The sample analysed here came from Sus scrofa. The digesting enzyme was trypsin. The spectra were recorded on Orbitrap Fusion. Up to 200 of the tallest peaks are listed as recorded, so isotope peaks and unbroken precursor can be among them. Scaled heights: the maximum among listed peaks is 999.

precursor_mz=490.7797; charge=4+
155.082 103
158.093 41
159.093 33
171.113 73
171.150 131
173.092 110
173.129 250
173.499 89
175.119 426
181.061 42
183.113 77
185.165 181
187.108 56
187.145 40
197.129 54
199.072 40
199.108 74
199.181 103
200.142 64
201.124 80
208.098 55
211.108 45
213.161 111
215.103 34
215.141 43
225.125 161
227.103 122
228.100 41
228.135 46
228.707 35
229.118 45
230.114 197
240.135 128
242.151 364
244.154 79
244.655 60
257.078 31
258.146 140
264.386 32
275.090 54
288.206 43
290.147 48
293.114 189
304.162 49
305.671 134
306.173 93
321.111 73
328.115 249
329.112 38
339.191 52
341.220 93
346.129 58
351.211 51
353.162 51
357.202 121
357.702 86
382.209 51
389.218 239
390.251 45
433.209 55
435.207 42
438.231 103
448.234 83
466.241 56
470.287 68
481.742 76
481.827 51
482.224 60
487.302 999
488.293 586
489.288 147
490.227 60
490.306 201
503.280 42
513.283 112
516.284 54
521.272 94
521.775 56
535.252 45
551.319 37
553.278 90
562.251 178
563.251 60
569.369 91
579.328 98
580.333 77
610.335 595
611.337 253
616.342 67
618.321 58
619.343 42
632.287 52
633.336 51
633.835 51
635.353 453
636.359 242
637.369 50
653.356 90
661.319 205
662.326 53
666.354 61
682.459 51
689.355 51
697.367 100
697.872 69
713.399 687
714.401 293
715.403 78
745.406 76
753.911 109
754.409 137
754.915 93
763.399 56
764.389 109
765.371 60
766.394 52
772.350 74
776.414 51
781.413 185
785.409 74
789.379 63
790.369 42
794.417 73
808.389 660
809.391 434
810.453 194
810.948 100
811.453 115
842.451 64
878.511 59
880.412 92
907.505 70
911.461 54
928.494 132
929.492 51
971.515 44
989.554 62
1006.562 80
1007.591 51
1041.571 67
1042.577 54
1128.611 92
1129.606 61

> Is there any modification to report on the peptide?
No modification to report.

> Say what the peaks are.
y1-NH3: 158.093
y1: 175.119
b2-NH3: 225.125
b2: 242.151
y4^2+: 244.154
b3: 341.220
internal-GAHS: 353.162
y6^2+: 357.202
y6^2+ 13C: 357.702
y3: 390.251
y4: 487.302
b11-H2O^2+: 551.319
y5: 616.342
y11^2+: 633.336
y11^2+ 13C: 633.835
y13^2+: 697.367
y13^2+ 13C: 697.872
y6: 713.399
y6 13C: 714.401
y6 13C2: 715.403
y14-NH3^2+: 745.406
y14^2+: 753.911
y14^2+ 13C: 754.409
y14^2+ 13C2: 754.915
y15^2+: 810.453
y15^2+ 13C: 810.948
y15^2+ 13C2: 811.453
y8-NH3: 911.461
y8: 928.494
y8 13C: 929.492
y9: 1041.571
y9 13C: 1042.577
y10: 1128.611
y10 13C: 1129.606

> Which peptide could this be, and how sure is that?
LQVLLGAHSLSQPEPSKR, probability 99%

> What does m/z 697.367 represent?
That's y13^2+ at m/z 697.367, in other words the last 13 residues (GAHSLSQPEPSKR), charge 2+.